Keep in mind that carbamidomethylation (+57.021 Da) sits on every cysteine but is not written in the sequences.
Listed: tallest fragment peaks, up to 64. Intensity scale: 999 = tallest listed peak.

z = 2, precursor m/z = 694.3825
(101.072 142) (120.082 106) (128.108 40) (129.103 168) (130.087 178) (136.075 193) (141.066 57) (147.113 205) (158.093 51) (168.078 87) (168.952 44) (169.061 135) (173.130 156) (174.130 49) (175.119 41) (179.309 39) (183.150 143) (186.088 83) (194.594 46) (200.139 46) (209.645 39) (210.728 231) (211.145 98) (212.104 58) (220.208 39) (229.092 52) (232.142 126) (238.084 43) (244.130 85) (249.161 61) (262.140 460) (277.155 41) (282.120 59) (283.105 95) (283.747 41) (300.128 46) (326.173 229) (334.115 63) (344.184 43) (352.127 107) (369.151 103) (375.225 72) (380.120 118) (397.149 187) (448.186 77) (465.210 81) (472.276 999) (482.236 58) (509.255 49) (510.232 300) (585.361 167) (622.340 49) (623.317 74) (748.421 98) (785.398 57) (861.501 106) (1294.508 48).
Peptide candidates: {"QGNNLLYLPLDK": "99%"}
Mods: none
Calculated mass: 1386.7507 Da
Error: -0.2 ppm
Share of listed intensity explained: 70%
Backbone bonds with an ion: 9 of 11
Protein: Protein HflK (hflC2, Q0K969)
Species: Cupriavidus necator
Peaks accounted for: 101.072 a1+ | 129.103 y1-H2O+ | 130.087 y1-NH3+ | 136.075 Y immonium | 147.113 y1+ | 158.093 a2+ | 168.078 b2-H2O+ | 169.061 b2-NH3+ | 183.150 internal LP-CO | 186.088 b2+ | 211.145 internal LP | 229.092 internal NN | 244.130 y2-H2O+ | 249.161 internal LY-CO | 262.140 y2+ | 277.155 internal LY | 282.120 b3-H2O+ | 283.105 b3-NH3+ | 300.128 b3+ | 326.173 internal PLD | 375.225 y3+ | 397.149 b4-NH3+ | 472.276 y4+ | 510.232 b5-NH3+ | 585.361 y5+ | 623.317 b6-NH3+ | 748.421 y6+ | 785.398 b7-H2O+ | 861.501 y7+

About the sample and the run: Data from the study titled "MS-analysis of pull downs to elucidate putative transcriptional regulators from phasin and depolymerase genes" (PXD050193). Origin (species): Cupriavidus necator H16. Digestion of the proteins employed trypsin. Data acquired on Q Exactive HF. Fragment m/z values are singly charged equivalents where a charge could be assigned, and as recorded otherwise.